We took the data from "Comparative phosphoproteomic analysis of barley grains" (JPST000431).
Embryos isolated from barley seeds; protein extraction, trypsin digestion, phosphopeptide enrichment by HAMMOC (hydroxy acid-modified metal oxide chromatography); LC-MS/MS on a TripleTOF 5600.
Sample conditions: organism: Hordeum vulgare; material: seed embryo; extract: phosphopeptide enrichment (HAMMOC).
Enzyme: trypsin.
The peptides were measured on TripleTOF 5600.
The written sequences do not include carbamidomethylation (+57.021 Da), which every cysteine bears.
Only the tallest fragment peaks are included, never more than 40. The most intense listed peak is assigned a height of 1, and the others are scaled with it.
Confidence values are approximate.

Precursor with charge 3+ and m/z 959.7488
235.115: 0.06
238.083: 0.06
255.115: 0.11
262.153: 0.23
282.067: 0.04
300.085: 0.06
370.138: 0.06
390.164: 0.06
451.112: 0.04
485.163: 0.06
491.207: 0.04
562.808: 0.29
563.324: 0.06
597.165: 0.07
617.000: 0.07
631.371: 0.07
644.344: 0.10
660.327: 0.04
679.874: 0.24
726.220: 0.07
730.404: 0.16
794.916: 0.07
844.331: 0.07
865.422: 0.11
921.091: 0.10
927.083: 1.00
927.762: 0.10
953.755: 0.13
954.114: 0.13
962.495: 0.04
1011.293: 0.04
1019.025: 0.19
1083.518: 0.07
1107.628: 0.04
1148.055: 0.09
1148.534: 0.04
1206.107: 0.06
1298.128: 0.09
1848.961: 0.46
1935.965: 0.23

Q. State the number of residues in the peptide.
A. A total of 25 residues.

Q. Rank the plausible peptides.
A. NAS(ph)DDEETSPYETPHPNIRPVGESR [99%]

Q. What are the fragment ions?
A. b(3)-H3PO4 at 255.12 | y(2) at 262.15 | b(4)-H3PO4 at 370.14 | b(5)-H3PO4 at 485.16 | y(10)²⁺ at 562.81 | y(6) at 644.34 | y(12)²⁺ at 679.87 | y(13)²⁺ at 730.40 | y(14)²⁺ at 794.92 | precursor-H3PO4³⁺ at 927.08 | precursor-H2O³⁺ at 953.76 | b(9)-H2O at 1011.29 | y(18)²⁺ at 1019.03 | y(19)²⁺ at 1083.52 | y(20)²⁺ at 1148.06 | y(16) at 1848.96 | y(17) at 1935.97

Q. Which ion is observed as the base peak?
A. Ion: precursor-H3PO4³⁺. m/z: 927.083. Corresponds to the whole peptide after loss of phosphoric acid.

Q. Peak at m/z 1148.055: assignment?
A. You are looking at y(20)²⁺ at m/z 1148.055, which corresponds to the last 20 residues (EETSPYETPHPNIRPVGESR), charge 2+.

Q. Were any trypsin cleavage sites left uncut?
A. Zero.